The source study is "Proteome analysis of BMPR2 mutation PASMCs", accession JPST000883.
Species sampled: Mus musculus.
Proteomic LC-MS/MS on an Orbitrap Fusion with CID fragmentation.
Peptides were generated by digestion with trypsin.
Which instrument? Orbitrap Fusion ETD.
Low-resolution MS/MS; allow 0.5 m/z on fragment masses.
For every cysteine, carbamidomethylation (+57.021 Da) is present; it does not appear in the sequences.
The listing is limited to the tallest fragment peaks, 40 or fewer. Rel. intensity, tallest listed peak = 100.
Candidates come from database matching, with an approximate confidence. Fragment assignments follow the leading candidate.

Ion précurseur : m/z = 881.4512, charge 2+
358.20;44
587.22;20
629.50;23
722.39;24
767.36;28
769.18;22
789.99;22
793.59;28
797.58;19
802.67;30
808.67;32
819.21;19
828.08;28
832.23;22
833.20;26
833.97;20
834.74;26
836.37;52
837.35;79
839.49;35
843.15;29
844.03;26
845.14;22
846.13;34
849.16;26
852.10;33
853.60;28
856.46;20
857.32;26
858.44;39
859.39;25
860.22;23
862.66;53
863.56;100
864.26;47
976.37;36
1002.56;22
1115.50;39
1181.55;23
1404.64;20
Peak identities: 358.20 y4, 587.22 y6 +TQ, 1002.56 y10, 1115.50 y11 +I, 1404.64 b14, 808.67 b17++ +PGG, 856.46 y9-H2O
Leading candidate: STGADSKIQSTVTQPGGK [0.90]
Elemental formula: C72H124N22O29; Mass error: -1.5 ppm; Share of listed intensity explained: 16%; Bond coverage: 5 of 17; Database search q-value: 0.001; Neutral mass: 1760.888 Da; Order not fixed by the main ion series: S1-K7, Q9-V12, T13-Q14, P15-G17